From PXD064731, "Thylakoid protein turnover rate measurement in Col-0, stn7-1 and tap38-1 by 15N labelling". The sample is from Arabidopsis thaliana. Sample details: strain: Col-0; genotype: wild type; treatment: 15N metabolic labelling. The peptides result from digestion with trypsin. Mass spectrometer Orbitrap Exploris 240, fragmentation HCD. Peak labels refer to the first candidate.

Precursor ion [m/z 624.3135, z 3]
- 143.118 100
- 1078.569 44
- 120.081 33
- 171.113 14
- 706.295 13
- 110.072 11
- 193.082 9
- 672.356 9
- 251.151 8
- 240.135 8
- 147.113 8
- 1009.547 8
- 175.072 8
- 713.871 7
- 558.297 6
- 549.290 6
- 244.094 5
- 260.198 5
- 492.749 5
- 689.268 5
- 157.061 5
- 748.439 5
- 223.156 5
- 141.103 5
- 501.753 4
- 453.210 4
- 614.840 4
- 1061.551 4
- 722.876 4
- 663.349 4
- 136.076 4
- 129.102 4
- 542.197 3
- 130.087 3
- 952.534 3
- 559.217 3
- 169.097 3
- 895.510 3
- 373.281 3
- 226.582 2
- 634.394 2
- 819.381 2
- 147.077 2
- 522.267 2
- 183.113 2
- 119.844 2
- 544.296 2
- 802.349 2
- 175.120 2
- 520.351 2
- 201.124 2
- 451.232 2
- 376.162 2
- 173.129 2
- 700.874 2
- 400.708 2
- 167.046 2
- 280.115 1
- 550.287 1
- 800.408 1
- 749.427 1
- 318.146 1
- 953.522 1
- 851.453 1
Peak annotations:
mz,ion
120.081,F immonium
110.072,H immonium
193.082,y(2)
672.356,b(12)²⁺
251.151,b(2)
175.072,y(2)-H2O
713.871,b(13)-H2O²⁺
558.297,b(10)²⁺
549.290,b(10)-H2O²⁺
492.749,b(9)-H2O²⁺
223.156,a(2)
501.753,b(9)²⁺
453.210,b(4)
614.840,b(11)²⁺
722.876,b(13)²⁺
663.349,b(6)
451.232,b(8)²⁺
400.708,b(7)²⁺
280.115,y(3)
800.408,b(7)
Best hit: HLSDPLHTTIIDTFSSS
Reliability: firm, 99%
Formula: C82H127N21O29 | Error: +4.2 ppm | Explained intensity: 31% | Neutral mass: 1869.919 Da | Cleavage: one end was not made by the enzyme